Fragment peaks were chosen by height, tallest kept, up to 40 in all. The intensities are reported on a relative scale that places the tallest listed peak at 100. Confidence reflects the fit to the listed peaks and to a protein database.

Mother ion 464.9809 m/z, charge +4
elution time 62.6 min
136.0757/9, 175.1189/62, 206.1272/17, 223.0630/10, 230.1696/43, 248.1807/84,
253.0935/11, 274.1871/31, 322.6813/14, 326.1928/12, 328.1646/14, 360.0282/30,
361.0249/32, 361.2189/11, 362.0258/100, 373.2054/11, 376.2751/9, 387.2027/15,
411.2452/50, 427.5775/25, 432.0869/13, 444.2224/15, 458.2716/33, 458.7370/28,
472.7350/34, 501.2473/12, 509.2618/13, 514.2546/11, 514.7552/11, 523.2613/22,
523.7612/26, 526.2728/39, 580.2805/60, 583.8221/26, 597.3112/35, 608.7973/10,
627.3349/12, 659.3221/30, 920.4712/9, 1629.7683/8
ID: [TMT6plex]-REEENGTNTADHVR (99%)
Modified residues: a TMT 6/10/11-plex tag on the N-terminus
Elemental formula: C71[13C]4H122N25[15N]O29
Theoretical neutral mass: 1855.8976 Da
Explained intensity: 49%
Cleavages seen: 11 of 13
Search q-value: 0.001
Protein match: Ral GTPase-activating protein subunit alpha-1 (RALGAPA1, Q6GYQ0)
Location: 481-494
Stretches of unproven order: R1-E3
Annotation:
- y1, 175.12
- y3²⁺, 206.13
- cleaved tag, 230.17
- internal DH, 253.09
- y2, 274.19
- b3²⁺, 322.68
- b4²⁺, 387.20
- y3, 411.25
- b5²⁺, 444.22
- b6²⁺, 472.74
- b7-H2O²⁺, 514.25
- b7-H2O²⁺ isotope, 514.76
- b7²⁺, 523.26
- b7²⁺ isotope, 523.76
- y4, 526.27
- b8²⁺, 580.28
- y5, 597.31
- b3-NH3, 627.33

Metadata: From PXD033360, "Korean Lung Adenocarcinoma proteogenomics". The sample was obtained from Homo sapiens. Experimental condition: material: lung tissue; clinical group: never-smoker lung adenocarcinoma without EGFR or ALK alteration; extract: tryptic peptides, high-pH reversed-phase fraction, global proteome; fraction: 17. Proteins were cut into peptides with trypsin. Recorded with HCD fragmentation (instrument: Q Exactive).